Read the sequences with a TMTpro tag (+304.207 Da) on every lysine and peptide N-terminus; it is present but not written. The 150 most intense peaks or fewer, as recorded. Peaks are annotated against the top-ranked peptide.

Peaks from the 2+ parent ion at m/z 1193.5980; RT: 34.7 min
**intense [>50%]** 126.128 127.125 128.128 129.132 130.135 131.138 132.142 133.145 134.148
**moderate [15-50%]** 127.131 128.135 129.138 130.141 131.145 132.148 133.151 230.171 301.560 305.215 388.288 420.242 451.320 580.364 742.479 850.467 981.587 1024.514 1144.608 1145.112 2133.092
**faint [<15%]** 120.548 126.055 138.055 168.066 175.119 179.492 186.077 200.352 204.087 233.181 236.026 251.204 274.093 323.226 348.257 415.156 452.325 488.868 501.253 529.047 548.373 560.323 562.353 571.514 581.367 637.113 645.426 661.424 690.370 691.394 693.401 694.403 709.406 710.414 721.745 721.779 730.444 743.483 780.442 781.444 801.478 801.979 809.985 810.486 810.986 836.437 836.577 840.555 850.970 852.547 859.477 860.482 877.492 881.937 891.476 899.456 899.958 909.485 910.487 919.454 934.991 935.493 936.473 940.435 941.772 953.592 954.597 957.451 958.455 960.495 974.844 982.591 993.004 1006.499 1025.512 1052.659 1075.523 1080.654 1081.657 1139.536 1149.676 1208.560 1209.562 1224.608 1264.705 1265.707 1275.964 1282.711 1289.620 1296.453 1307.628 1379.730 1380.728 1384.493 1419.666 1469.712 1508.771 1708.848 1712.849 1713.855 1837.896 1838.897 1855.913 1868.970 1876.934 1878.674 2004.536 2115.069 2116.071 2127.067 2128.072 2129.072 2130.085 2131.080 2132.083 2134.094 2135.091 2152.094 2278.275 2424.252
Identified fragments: 451.32 y1+, 580.36 y2+, 709.41 y3+, 780.44 y4+, 909.49 y5+, 1024.51 y6+, 1139.54 y7+, 420.24 b1+, 852.55 b2+, 981.59 b3+, 1080.65 b4+, 562.35 y2-H2O+, 691.39 y3-H2O+, 891.48 y5-H2O+, 1006.50 y6-H2O+, 1208.56 y8-H3PO4+, 1307.63 y9-H3PO4+, 1868.97 y11-H3PO4+, 934.99 y11-H3PO4++, 1149.68 b5-H3PO4+, 1264.71 b6-H3PO4+, 1379.73 b7-H3PO4+, 690.37 b7-H3PO4++, 1508.77 b8-H3PO4+, 1708.85 b10-H3PO4+, 1837.90 b11-H3PO4+, 919.45 b11-H3PO4++, 953.59 a3+, 1052.66 a4+, 1144.61 precursor-H3PO4++, 661.42 KEV internal, 305.22 cleaved tag, 126.13 reporter ion, 127.13 reporter ion, 127.13 reporter ion, 128.13 reporter ion, 128.14 reporter ion, 129.13 reporter ion, 129.14 reporter ion, 130.14 reporter ion, 130.14 reporter ion, 131.14 reporter ion, 131.15 reporter ion, 132.14 reporter ion, 132.15 reporter ion, 133.15 reporter ion, 133.15 reporter ion, 134.15 reporter ion, 452.33 y1+ M+1, 581.37 y2+ M+1, 710.41 y3+ M+1, 781.44 y4+ M+1, 910.49 y5+ M+1, 935.49 y11-H3PO4++ M+1, 954.60 a3+ M+1, 982.59 b3+ M+1, 1025.51 y6+ M+1, 1081.66 b4+ M+1, 1145.11 precursor-H3PO4++ M+1, 1209.56 y8-H3PO4+ M+1, 1265.71 b6-H3PO4+ M+1, 1380.73 b7-H3PO4+ M+1, 1838.90 b11-H3PO4+ M+1
Shortlist: {"DKEVS[Phospho]DDEAEEK": 0.99}
Modifications: phosphorylation on S5
Monoisotopic mass: 2385.1770 Da
Cleavages seen: 11 of 11
From protein: Heat shock protein HSP 90-alpha (Hsp90aa1, P07901)
Protein positions: 227-238
Species: Mus musculus
Measured neutral mass: 2385.181 Da

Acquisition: This one is from Mus musculus. Sample conditions: material: brain. Digestion of the proteins employed trypsin. The fragmentation method was HCD, and the measurements were made on Q Exactive HF.